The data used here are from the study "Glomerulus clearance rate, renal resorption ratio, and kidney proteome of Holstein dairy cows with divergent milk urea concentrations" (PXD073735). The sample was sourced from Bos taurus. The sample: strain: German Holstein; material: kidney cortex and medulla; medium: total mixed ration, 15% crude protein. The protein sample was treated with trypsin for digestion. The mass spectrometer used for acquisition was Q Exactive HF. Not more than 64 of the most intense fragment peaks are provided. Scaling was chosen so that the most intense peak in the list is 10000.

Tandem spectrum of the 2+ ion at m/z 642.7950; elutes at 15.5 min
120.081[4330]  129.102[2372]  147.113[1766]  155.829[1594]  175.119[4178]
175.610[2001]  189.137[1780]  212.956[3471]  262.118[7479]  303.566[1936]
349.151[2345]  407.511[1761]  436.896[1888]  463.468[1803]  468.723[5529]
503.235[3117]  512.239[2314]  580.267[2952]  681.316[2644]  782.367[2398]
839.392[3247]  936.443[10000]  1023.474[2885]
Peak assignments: 120.081 is F immonium | 175.119 is y1 | 262.118 is b2 | 349.151 is b3 | 468.723 is y10++ | 512.239 is y11++ | 580.267 is y6 | 681.316 is y7 | 782.367 is y8 | 839.392 is y9 | 936.443 is y10 | 1023.474 is y11
Peptide call: FNSPGTTSSGSSR
Match confidence: almost certain
Molecular formula: C51H81N17O22
Calculated monoisotopic mass: 1283.5742 Da
Precursor mass error: +1.0 ppm
Matched intensity: 68%
Cleavages seen: 7 of 12
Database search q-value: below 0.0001
Protein match: Zinc finger C2HC domain-containing protein 1A (ZC2HC1A, A4FUE7)
Protein's organism: Bos taurus
Order not fixed by the main ion series: F1-N2, S8-S12